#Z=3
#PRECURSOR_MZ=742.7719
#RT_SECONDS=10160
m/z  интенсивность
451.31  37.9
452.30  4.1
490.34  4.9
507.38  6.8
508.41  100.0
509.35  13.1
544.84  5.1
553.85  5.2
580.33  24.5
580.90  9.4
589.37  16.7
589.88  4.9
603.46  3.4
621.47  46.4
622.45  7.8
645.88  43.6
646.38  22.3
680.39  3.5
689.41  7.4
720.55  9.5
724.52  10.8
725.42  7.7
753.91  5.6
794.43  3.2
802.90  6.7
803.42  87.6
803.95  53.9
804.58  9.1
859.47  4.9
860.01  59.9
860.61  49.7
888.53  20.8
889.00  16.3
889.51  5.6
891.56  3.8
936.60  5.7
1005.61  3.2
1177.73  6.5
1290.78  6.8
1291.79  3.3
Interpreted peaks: 508.41 y2, 803.42 b13^2+, 860.01 b14^2+, 860.61 y14^2+, 621.47 y3, 645.88 b10^2+, 451.31 y1, 580.33 b9-18^2+, 888.53 b15^2+, 589.37 b9^2+, 509.35 y2 isotope, 720.55 y4, 622.45 y3 isotope, 689.41 b11^2+, 507.38 b2, 1290.78 b10, 1177.73 b9, 936.60 y6, 753.91 b12^2+, 553.85 b8^2+, 544.84 b8-18^2+, 452.30 y1 isotope, 891.56 b6, 680.39 b11-18^2+, 603.46 y3-18, 1291.79 b10 isotope, 794.43 b13-18^2+, 1005.61 b7
Leading candidate: [+304.2071]-AMGTLLNTAISEVIGK[+304.2071] 99%
Theoretical neutral mass: 2225.2950 Da
Share of listed intensity explained: 79%
Protein match: Centromere/kinetochore protein zw10 homolog (ZW10, O43264)
Protein's organism: Homo sapiens

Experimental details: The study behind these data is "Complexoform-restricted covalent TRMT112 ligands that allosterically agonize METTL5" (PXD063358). Sampled organism(s): Homo sapiens. Sample details: strain: Ramos; material: cells; extract: streptavidin enrichment of probe-labelled proteins (protein-directed ABPP); method: TMT multiplex, MS3, Orbitrap; multiplexed conditions: DMSO or competitors FWG-1A, FWG-1B, FWG-2A, FWG-2B (50 µM, 3 h) followed by alkyne probes FWG-3A, FWG-3B, FWG-4A, FWG-4B (10 µM, 1 h); fraction: 01. Enzyme: trypsin. Spectra were acquired by CID fragmentation. The fragment scans are low resolution (about ±0.5 m/z).